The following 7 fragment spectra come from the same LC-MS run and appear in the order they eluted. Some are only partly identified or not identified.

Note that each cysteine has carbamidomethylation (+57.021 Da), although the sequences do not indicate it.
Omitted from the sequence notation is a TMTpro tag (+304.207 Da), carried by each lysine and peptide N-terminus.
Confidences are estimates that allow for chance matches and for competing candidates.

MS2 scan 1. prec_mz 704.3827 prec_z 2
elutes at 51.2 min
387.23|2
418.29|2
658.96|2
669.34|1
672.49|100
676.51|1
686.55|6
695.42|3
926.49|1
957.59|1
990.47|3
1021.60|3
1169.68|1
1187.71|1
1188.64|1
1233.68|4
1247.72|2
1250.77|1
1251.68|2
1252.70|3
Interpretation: LGAM[Oxidation]ASAVPDR (70%); else IGAM[Oxidation]ASAVPDR (15%)
Fragment annotation under the best match:
387.23	y3
418.29	b1
695.42	precursor-18^2
990.47	y10
1021.60	b8
1233.68	b10

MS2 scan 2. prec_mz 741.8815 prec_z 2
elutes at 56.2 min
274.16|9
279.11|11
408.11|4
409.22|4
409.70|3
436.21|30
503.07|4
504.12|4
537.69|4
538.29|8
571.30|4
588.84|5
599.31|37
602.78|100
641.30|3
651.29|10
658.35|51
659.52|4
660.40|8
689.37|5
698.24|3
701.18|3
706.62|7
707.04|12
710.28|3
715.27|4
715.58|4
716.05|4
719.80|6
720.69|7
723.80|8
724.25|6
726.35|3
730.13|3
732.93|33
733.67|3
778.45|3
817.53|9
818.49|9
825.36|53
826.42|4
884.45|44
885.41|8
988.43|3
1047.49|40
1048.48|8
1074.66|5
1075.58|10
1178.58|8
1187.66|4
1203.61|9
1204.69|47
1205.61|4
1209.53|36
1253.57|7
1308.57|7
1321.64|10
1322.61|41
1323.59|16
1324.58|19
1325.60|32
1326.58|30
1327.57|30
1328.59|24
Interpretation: MYPEPTGEVR (98%)
Modified residues: only the fixed ones
Chemical formula: C59[13C]7H104N14[15N]2O20S
Mass error: -1.7 ppm
Explained intensity: 40%
Protein match: Serine/threonine protein phosphatase PstP (KY5_4101c, A0A291QBN8)
Fragment annotation:
274.16	y2
436.21	b1
571.30	a2
599.31	b2
641.30	y6-17
658.35	y6
659.52	y6 isotope
732.93	precursor-18^2
825.36	b4
826.42	b4 isotope
884.45	y8
885.41	y8 isotope
1047.49	y9
1048.48	y9 isotope
1209.53	b8
1308.57	b9

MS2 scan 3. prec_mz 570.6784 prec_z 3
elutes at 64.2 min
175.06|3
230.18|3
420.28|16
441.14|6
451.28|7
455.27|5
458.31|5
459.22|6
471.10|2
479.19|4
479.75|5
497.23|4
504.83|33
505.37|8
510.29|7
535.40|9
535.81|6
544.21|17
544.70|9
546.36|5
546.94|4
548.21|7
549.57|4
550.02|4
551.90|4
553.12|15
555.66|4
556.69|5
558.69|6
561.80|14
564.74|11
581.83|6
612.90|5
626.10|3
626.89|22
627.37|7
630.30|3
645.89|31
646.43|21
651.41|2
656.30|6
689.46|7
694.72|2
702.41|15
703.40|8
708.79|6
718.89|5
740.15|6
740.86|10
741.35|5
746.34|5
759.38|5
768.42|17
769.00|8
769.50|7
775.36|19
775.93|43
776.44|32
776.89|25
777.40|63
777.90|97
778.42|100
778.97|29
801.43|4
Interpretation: DGKVPFPSVR (99%)
Modified residues: only the fixed ones
Chemical formula: C66[13C]14H130N16[15N]4O20
Mass error: +0.7 ppm
Explained intensity: 23%
Protein match: VOC domain-containing protein (KY5_7625, A0A291QMF4)
Fragment annotation:
175.06	y1
420.28	b1
458.31	y4
459.22	b2-18
504.83	b4^2
544.70	b5-18^2 or b5-17^2
553.12	b5^2
564.74	precursor-18^3
626.89	b6^2
645.89	y9^2
702.41	y6
703.40	y6 isotope
768.42	b9^2
801.43	y7

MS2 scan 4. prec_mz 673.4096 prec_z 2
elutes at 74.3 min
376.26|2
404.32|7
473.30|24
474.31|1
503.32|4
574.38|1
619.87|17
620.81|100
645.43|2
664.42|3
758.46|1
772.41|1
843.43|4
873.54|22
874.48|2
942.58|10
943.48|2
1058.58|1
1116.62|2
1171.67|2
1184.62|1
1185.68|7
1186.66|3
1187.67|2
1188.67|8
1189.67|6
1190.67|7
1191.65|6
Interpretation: VVAALDGAGIR (99%)
Modified residues: only the fixed ones
Chemical formula: C53[13C]7H105N15[15N]2O17
Mass error: -0.3 ppm
Explained intensity: 35%
Protein match: Leucine--tRNA ligase (leuS, A0A291Q861)
Fragment annotation:
376.26	a1
404.32	b1
473.30	y5
474.31	y5 isotope
503.32	b2
574.38	b3
645.43	b4
664.42	precursor-18^2
758.46	b5
843.43	y9
873.54	b6
874.48	b6 isotope
942.58	y10
943.48	y10 isotope
1058.58	b9
1171.67	b10

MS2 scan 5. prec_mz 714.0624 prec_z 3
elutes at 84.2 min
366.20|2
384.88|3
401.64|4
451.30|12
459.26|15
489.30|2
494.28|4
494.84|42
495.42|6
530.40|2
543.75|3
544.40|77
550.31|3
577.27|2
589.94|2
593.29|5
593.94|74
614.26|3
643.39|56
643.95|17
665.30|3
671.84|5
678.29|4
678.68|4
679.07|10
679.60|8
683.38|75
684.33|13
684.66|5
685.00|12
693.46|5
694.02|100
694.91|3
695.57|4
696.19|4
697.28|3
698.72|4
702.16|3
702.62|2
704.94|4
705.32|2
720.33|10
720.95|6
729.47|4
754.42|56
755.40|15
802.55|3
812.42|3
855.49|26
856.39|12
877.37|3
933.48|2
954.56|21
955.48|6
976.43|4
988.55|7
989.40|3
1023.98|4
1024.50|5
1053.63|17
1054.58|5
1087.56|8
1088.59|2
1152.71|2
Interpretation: ALGAGGADAVVVTAPFYTR (99%)
Modified residues: only the fixed ones
Chemical formula: C91[13C]7H155N23[15N]2O28
Mass error: +0.2 ppm
Explained intensity: 80%
Protein match: 4-hydroxy-tetrahydrodipicolinate synthase (KY5_2638, A0A291Q818)
Fragment annotation:
459.26	b8^2
489.30	b2
494.84	b9^2
544.40	b10^2
593.94	b11^2
643.39	b12^2
683.38	y5
684.33	y5 isotope
685.00	b13-18^2
694.02	b13^2
720.33	b14-18^2
729.47	b14^2
754.42	y6
755.40	y6 isotope
802.55	b7
855.49	y7
856.39	y7 isotope
954.56	y8
955.48	y8 isotope
988.55	b9
989.40	b9 isotope
1053.63	y9
1054.58	y9 isotope
1087.56	b10
1088.59	b10 isotope
1152.71	y10

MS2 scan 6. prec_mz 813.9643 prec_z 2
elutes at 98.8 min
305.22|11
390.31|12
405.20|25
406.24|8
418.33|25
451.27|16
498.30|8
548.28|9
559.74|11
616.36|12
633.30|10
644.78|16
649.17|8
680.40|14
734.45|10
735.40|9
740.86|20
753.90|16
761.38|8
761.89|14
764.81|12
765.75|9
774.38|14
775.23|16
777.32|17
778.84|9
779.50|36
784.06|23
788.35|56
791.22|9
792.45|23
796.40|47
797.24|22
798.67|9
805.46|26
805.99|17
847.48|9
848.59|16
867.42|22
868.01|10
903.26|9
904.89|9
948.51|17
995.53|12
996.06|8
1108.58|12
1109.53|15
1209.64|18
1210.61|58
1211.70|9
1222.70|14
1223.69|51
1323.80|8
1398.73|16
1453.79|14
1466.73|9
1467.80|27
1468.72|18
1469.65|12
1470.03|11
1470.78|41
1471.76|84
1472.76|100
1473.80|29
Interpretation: ITTNLFLDMVR (90%)
Modified residues: only the fixed ones
Chemical formula: C67[13C]7H124N16[15N]2O20S
Mass error: +0.3 ppm
Explained intensity: 12%
Fragment annotation:
390.31	a1
405.20	y3
406.24	y3 isotope
418.33	b1
616.36	y5-17
633.30	y5
734.45	b4
847.48	b5
1108.58	y9
1209.64	y10
1222.70	b8

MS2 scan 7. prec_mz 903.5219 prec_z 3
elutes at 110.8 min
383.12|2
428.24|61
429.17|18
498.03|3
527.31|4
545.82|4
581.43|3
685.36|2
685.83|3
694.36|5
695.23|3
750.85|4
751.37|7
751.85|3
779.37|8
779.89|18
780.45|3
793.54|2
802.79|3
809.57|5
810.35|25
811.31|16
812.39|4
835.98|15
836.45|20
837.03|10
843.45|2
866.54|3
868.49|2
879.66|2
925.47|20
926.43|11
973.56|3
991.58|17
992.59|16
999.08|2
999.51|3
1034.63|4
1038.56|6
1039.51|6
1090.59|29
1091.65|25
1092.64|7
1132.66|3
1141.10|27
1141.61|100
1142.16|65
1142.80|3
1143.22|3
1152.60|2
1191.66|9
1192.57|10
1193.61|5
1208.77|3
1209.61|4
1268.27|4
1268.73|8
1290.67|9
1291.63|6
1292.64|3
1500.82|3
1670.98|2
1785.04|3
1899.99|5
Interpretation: AGVTTASVVPSLLGLLDPADVPGVR (90%)
Modified residues: only the fixed ones
Chemical formula: C115[13C]7H207N29[15N]2O37
Mass error: -0.2 ppm
Explained intensity: 54%
Protein match: Siderophore biosynthesis non-ribosomal peptide synthetase modules, Bacillibactin synthetase component F (KY5_7451, A0A291QL86)
Fragment annotation:
428.24	y4
429.17	y4 isotope
527.31	y5
685.36	b12-18^2
694.36	b12^2
750.85	b13^2
779.89	b14^2
810.35	y8
811.31	y8 isotope
836.45	b15^2
925.47	y9
926.43	y9 isotope
973.56	b8-18
991.58	b8
1090.59	b9
1141.61	b21^2
1191.66	y12-17
1208.77	y12
1500.82	b13
1670.98	b15

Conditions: Taxon: Streptomyces formicae. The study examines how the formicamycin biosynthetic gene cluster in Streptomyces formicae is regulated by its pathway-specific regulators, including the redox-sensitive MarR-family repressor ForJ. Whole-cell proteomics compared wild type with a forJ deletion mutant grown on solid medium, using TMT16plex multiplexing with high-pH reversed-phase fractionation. Sample details: material: whole-cell biomass; medium: SFM agar; time: 5 days growth. The proteins had been digested by trypsin. Fragmentation was carried out by CID, with Orbitrap Eclipse as the instrument. Low-resolution MS/MS; allow 0.5 m/z on fragment masses.